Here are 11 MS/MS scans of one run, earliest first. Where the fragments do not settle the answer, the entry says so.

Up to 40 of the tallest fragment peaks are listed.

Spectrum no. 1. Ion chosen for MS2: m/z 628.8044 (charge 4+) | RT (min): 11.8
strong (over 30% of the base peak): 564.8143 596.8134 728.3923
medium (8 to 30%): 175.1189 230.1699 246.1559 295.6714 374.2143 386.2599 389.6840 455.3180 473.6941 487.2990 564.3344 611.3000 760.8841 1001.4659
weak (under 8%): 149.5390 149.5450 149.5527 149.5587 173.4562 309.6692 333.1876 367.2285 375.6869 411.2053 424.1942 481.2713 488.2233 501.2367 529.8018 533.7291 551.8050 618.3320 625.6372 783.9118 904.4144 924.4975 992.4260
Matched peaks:
* 175.1189 = y1
* 246.1559 = y2
* 374.2143 = y3
* 487.2990 = y4
* 904.4144 = y7
* 1001.4659 = y8
* 501.2367 = y8++
* 728.3923 = y10++
* 367.2285 = b1
* 481.2713 = b2
* 618.3320 = b3
* 309.6692 = b3++
* 783.9118 = y11-NH3++
* 230.1699 = intact tag
Candidates: {"[TMT6plex]-HNHC[Trioxidation]C[Carbamidomethyl]QPK[TMT6plex]PPC[Carbamidomethyl]C[Carbamidomethyl]IQAR": "85%", "other": "15%"}

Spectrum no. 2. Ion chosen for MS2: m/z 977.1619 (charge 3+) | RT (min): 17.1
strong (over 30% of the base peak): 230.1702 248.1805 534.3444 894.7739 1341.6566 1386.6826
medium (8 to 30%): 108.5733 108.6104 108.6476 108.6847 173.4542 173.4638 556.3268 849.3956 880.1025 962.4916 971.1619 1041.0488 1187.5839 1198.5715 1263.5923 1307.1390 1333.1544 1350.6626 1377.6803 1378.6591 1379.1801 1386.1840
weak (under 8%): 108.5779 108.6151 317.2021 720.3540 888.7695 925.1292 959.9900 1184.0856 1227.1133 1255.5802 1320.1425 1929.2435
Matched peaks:
* 534.3444 = y3
* 1198.5715 = b18++
* 971.1619 = p-H2O+++
* 230.1702 = intact tag
Candidates: {"[TMT6plex]-TK[TMT6plex]SC[Carbamidomethyl]SGVEFSTSGHAYTDTGK[TMT6plex] + a sodium ion in place of a proton (+21.982 Da) (site open)": "40%", "other": "60%"}

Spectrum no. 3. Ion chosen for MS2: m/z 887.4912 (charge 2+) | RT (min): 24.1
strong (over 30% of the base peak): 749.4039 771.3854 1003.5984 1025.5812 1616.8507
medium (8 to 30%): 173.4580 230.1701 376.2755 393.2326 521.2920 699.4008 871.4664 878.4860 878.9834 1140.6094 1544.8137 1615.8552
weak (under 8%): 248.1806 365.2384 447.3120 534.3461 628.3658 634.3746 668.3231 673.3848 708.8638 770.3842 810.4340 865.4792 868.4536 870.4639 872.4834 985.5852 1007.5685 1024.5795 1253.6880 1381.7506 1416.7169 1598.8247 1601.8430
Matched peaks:
* 376.2755 = y1
* 447.3120 = y2
* 534.3461 = y3
* 1003.5984 = y8
* 1140.6094 = y9
* 1253.6880 = y10
* 1381.7506 = y11
* 393.2326 = b1
* 521.2920 = b2
* 634.3746 = b3
* 771.3854 = b4
* 985.5852 = y8-H2O
* 365.2384 = a1
* 878.4860 = p-H2O++
* 878.9834 = p-NH3++
* 230.1701 = intact tag
Candidates: {"[TMT6plex]-YQLDPTASISAK[TMT6plex], carrying a sodium ion in place of a proton (+21.982 Da) at an undetermined site": "90%"}

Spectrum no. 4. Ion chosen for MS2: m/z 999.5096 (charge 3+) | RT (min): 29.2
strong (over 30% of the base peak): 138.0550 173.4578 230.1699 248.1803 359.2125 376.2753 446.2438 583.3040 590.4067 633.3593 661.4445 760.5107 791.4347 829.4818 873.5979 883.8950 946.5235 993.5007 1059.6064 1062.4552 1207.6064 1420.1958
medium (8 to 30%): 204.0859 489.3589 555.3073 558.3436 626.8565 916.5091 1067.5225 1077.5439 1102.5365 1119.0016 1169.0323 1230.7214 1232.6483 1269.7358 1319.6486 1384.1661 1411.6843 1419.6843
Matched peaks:
* 376.2753 = y1
* 489.3589 = y2
* 590.4067 = y3
* 661.4445 = y4
* 760.5107 = y5
* 873.5979 = y6
* 1230.7214 = y9
* 791.4347 = y12++
* 1102.5365 = y17++
* 1207.6064 = y19++
* 1319.6486 = y21++
* 359.2125 = b1
* 446.2438 = b2
* 583.3040 = b3
* 883.8950 = b13++
* 1062.4552 = b16++
* 1119.0016 = b17++
* 555.3073 = a3
* 230.1699 = intact tag
Candidates: {"[TMT6plex]-ESHPLAFEC[Carbamidomethyl]DTLDNNEIVATIK[TMT6plex], carrying a sodium ion in place of a proton (+21.982 Da) at an undetermined site": "90%"}

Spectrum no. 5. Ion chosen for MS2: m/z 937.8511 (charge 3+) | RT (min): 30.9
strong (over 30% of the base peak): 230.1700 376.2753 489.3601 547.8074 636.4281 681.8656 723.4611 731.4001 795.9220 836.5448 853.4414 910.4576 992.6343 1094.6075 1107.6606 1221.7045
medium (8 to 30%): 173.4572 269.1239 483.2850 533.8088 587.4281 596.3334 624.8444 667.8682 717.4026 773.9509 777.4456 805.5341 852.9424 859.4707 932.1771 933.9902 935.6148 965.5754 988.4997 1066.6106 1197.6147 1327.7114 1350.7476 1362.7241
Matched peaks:
* 376.2753 = y1
* 489.3601 = y2
* 636.4281 = y3
* 723.4611 = y4
* 836.5448 = y5
* 935.6148 = y6
* 992.6343 = y7
* 1107.6606 = y8
* 1221.7045 = y9
* 1350.7476 = y10
* 859.4707 = y14++
* 587.4281 = b1
* 805.5341 = b3
* 483.2850 = b4++
* 1094.6075 = b5
* 547.8074 = b5++
* 596.3334 = b6++
* 624.8444 = b7++
* 1362.7241 = b8
* 681.8656 = b8++
* 731.4001 = b9++
* 795.9220 = b10++
* 852.9424 = b11++
* 910.4576 = b12++
* 988.4997 = b14++
* 1066.6106 = a5
* 932.1771 = p-NH3+++
* 269.1239 = PGN internal
* 230.1700 = intact tag
* 853.4414 = b11++ iso1
Candidates: {"[TMT6plex]-K[TMT6plex]AFC[Carbamidomethyl]EPGNVENN[Deamidated]GVLSFIK[TMT6plex]": "99%"}

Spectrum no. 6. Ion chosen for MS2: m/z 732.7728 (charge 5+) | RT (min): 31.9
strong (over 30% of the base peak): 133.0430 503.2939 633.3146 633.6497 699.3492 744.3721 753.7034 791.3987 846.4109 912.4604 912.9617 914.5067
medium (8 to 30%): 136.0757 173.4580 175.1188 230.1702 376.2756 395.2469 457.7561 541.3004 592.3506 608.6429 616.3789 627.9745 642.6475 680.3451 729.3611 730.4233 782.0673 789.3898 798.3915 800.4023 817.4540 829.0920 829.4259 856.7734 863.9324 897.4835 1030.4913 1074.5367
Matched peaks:
* 175.1188 = y1
* 503.2939 = y5
* 616.3789 = y6
* 730.4233 = y7
* 817.4540 = y8
* 914.5067 = y9
* 457.7561 = y9++
* 1074.5367 = y10
* 395.2469 = b3++
* 541.3004 = b5++
* 789.3898 = b8++
* 846.4109 = b9++
* 642.6475 = b11+++
* 699.3492 = b13+++
* 753.7034 = b14+++
* 791.3987 = b15+++
* 829.0920 = b16+++
* 897.4835 = y9-NH3
* 133.0430 = imm(C(cam))
* 136.0757 = imm(Y)
* 230.1702 = intact tag
* 829.4259 = b16+++ iso1
Candidates: {"[TMT6plex]-SK[TMT6plex]DYEFMW[Dioxidation]NPHLGYILTC[Carbamidomethyl]PSNLGTGLR": "80%", "[TMT6plex]-SK[TMT6plex]DYEFM[Dioxidation]WNPHLGYILTC[Carbamidomethyl]PSNLGTGLR": "5%"}
The peaks do not settle the modification site.

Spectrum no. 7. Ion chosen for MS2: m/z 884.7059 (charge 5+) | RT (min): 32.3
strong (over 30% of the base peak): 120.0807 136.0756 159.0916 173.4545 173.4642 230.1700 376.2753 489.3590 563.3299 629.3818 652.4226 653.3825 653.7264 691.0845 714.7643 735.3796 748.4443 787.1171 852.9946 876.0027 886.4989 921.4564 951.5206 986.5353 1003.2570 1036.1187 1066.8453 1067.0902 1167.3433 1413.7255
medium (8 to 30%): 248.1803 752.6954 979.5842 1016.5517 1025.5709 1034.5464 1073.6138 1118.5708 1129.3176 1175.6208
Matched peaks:
* 563.3299 = y4
* 735.3796 = y6
* 921.4564 = y7
* 1034.5464 = y8
* 1413.7255 = y13
* 951.5206 = y15++
* 979.5842 = b11++
* 653.3825 = b11+++
* 1036.1187 = b12++
* 691.0845 = b12+++
* 714.7643 = b13+++
* 748.4443 = b14+++
* 1129.3176 = b23+++
* 120.0807 = imm(F)
* 136.0756 = imm(Y)
* 159.0916 = imm(W)
* 230.1700 = intact tag
Candidates: {"[TMT6plex]-LEK[TMT6plex]PPK[TMT6plex]EGVYELATFQMK[TMT6plex]PGGPALWGDAFK[Acetyl]R": "35%", "other": "65%"}

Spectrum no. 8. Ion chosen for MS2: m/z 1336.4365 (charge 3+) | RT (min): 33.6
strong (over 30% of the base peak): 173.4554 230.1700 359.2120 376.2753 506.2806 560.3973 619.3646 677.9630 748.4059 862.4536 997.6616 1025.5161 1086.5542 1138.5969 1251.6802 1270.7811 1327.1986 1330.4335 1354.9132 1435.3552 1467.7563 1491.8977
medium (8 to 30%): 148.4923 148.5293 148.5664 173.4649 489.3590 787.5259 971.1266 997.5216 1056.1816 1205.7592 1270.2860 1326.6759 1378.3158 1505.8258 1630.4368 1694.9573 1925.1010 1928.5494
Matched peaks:
* 376.2753 = y1
* 489.3590 = y2
* 560.3973 = y3
* 787.5259 = y6
* 997.6616 = y8
* 1354.9132 = y9
* 677.9630 = y9++
* 971.1266 = y12++
* 1056.1816 = y14++
* 1205.7592 = y17++
* 1270.2860 = y18++
* 1378.3158 = y20++
* 359.2120 = b1
* 506.2806 = b2
* 619.3646 = b3
* 748.4059 = b4
* 862.4536 = b5
* 1025.5161 = b6
* 1138.5969 = b7
* 1251.6802 = b8
* 1467.7563 = b10
* 997.5216 = a6
* 1330.4335 = p-NH3+++
* 230.1700 = intact tag
* 1270.7811 = y18++ iso1
Candidates: {"[TMT6plex]-EFLENYLLTDEGLEAVNK[TMT6plex]DK[TMT6plex]PLGAVALK[TMT6plex] isolated at M+1": "99%"}

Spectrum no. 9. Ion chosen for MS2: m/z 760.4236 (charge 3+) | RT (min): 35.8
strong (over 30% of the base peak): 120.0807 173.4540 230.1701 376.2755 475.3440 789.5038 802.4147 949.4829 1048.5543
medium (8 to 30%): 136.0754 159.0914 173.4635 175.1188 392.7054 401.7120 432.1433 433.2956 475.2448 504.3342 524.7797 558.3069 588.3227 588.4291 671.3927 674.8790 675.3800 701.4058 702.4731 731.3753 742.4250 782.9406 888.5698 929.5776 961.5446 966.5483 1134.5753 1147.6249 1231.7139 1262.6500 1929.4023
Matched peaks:
* 376.2755 = y1
* 475.3440 = y2
* 588.4291 = y3
* 702.4731 = y4
* 789.5038 = y5
* 888.5698 = y6
* 1231.7139 = y9
* 731.3753 = b5
* 802.4147 = b6
* 949.4829 = b7
* 1048.5543 = b8
* 1147.6249 = b9
* 1262.6500 = b10
* 558.3069 = y8-NH3++
* 120.0807 = imm(F)
* 230.1701 = intact tag
Candidates: {"[TMT6plex]-AAEETAFVVDEVSNIVK[TMT6plex]": "99%"}

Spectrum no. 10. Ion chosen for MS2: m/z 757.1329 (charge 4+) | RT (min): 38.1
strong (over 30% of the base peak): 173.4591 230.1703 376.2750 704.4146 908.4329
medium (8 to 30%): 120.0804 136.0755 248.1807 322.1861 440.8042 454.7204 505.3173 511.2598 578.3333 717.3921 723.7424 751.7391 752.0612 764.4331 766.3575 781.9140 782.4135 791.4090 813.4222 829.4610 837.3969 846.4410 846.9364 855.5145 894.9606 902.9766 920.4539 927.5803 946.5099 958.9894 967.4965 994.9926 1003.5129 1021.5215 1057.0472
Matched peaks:
* 322.1861 = y2
* 717.3921 = y11++
* 781.9140 = y12++
* 846.4410 = y13++
* 902.9766 = y14++
* 967.4965 = y15++
* 766.3575 = b5
* 837.3969 = b6
* 908.4329 = b7
* 1021.5215 = b8
* 958.9894 = y15-NH3++
* 1003.5129 = b8-H2O
* 120.0804 = imm(F)
* 136.0755 = imm(Y)
* 230.1703 = intact tag
* 782.4135 = y12++ iso1
* 846.9364 = y13++ iso1
Candidates: {"[TMT6plex]-YSNDGAALAELEEQAASANK[TMT6plex]PN[Deamidated]FR": "70%", "[TMT6plex]-YSNDGAALAELEEQAASAN[Deamidated]K[TMT6plex]PNFR": "15%", "[TMT6plex]-YSNDGAALAELEEQ[Deamidated]AASANK[TMT6plex]PNFR": "5%"}
The peaks do not settle the modification site.

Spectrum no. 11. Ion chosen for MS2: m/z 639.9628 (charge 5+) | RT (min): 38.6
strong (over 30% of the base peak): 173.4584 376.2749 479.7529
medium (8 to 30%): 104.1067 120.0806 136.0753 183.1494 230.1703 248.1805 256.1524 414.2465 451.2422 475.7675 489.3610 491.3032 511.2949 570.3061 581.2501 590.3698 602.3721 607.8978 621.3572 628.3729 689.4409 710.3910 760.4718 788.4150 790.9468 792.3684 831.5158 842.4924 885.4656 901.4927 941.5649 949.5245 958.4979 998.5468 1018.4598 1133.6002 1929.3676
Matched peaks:
* 414.2465 = y4
* 511.2949 = y5
* 256.1524 = y5++
* 710.3910 = y8
* 949.5245 = y11
* 1133.6002 = y13
* 570.3061 = b4
* 885.4656 = b7
* 998.5468 = b8
* 120.0806 = imm(F)
* 230.1703 = intact tag
Candidates: {"[TMT6plex]-GPDAAPFLLGLLTNELPLPSPAAAGAPPAAR isolated at M+1": "85%", "other": "15%"}

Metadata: Material from Homo sapiens was analysed. The sample: material: sperm from semen; clinical group: normal. Cleavage enzyme: trypsin. The instrument in this experiment was Orbitrap Fusion; ions were fragmented by HCD.